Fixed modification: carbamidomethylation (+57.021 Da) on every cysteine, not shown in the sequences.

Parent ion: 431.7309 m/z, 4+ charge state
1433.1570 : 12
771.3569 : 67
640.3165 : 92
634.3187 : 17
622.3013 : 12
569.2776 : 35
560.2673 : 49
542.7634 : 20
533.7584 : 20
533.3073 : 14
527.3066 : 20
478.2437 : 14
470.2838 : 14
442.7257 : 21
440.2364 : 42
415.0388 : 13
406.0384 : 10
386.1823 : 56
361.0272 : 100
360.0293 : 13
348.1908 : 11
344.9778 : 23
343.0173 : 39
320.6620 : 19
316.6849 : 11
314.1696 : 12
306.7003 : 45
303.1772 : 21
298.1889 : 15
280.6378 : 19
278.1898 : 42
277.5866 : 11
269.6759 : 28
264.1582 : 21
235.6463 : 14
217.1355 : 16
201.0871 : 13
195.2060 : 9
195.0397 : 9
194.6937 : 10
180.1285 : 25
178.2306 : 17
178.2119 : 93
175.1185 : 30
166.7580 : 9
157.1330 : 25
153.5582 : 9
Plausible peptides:
#1 RK(gg)QLEALMAEHQR (0.99)
Modifications: a diglycine remnant of ubiquitin on K2; Molecular formula: C71H122N26O22S; Calculated monoisotopic mass: 1722.8948 Da; Mass error: -0.2 ppm; Matched intensity: 42%; Observed mass: 1722.894 Da
Fragment ions: 175.1185 y1, 201.0871 internal EA, 264.1582 b3^2+, 303.1772 y2, 314.1696 internal LEA, 320.6620 y5^2+, 386.1823 y6^2+, 440.2364 y3, 442.7257 y7^2+, 478.2437 y8^2+, 527.3066 b3, 533.7584 y9-H2O^2+, 542.7634 y9^2+, 569.2776 y4, 622.3013 y5-H2O, 640.3165 y5, 771.3569 y6

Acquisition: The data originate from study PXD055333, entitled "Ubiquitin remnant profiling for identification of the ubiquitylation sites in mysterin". The sample material stems from Homo sapiens. Recorded for this sample: strain: HEK293T; material: cells; extract: K-ε-GG ubiquitin remnant peptide enrichment. Protein cleavage by trypsin. Instrument: Orbitrap Fusion Lumos, HCD.